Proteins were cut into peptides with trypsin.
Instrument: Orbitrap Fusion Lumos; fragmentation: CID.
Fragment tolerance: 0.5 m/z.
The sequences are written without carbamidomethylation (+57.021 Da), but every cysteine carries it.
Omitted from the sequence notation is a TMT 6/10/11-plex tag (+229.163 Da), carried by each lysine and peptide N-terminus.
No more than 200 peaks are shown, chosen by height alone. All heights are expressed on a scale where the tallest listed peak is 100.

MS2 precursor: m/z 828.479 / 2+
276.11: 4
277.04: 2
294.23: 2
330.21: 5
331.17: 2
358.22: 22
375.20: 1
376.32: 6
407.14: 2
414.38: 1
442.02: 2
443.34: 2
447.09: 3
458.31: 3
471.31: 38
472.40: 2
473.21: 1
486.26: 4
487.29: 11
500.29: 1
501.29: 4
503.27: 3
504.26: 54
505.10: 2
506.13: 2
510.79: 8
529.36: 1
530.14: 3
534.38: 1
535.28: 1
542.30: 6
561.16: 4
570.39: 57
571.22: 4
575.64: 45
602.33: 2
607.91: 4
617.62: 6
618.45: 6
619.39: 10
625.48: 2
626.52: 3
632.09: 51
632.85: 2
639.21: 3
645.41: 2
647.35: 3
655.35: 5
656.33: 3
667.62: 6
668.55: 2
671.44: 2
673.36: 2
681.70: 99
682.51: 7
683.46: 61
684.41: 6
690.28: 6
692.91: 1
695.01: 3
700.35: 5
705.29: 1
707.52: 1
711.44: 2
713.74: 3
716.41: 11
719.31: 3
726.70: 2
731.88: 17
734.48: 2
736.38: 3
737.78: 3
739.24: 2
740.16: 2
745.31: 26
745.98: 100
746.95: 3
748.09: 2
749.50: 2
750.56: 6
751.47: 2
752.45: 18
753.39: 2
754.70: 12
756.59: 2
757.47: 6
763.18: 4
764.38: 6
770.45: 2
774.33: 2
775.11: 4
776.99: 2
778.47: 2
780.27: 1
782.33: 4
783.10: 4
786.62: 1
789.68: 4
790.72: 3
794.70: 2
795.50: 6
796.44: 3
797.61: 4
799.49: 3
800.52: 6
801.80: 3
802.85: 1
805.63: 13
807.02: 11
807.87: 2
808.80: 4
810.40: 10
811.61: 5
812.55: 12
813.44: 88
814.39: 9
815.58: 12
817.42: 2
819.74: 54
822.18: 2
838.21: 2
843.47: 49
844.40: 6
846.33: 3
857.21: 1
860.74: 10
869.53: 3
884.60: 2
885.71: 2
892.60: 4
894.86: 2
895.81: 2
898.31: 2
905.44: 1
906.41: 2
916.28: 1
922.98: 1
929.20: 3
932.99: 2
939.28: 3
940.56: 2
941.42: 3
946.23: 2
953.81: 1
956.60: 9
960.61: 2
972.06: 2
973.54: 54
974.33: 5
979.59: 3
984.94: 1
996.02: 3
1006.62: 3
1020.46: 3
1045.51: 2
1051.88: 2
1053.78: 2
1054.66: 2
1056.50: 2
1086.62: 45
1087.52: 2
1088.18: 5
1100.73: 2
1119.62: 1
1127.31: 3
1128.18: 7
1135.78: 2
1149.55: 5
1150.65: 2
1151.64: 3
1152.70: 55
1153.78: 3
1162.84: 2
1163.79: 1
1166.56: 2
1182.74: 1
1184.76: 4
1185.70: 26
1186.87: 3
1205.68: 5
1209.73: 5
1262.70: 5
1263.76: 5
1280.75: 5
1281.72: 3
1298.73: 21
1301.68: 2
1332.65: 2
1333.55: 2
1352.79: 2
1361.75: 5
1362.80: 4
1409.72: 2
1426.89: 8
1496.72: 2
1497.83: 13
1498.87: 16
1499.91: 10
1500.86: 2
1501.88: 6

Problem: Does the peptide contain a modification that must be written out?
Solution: Modifications to report: none.

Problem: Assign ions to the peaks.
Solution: y1+ = 376.32, y2+ = 504.26, y3+ = 619.39, y4+ = 716.41, y5+ = 813.44, y6+ = 973.54, y7+ = 1086.62, y8+ = 1185.70, y9+ = 1298.73, b1+ = 358.22, b2+ = 471.31, b3+ = 570.39, b4+ = 683.46, b5+ = 843.47, b6+ = 940.56, b8+ = 1152.70, y5-H2O+ = 795.50, b9-H2O+ = 1262.70, b9-NH3+ = 1263.76, a1+ = 330.21, a2+ = 443.34, a3+ = 542.30, a5+ = 815.58, y2-NH3+ or y6++ = 487.29, precursor-H2O++ = 819.74, b2+ isotope = 472.40, y2+ isotope = 505.10, b3+ isotope = 571.22, b4+ isotope = 684.41, y5+ isotope = 814.39, b5+ isotope = 844.40, y7+ isotope = 1087.52, b8+ isotope = 1153.78, y8+ isotope = 1186.87

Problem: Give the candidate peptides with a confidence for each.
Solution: QLVICPPDQK
Match confidence: confident, 99%

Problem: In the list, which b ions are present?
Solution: b1, b2, b3, b4, b5, b6 and b8.

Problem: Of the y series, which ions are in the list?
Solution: y1, y2, y3, y4, y5, y6, y7, y8 and y9.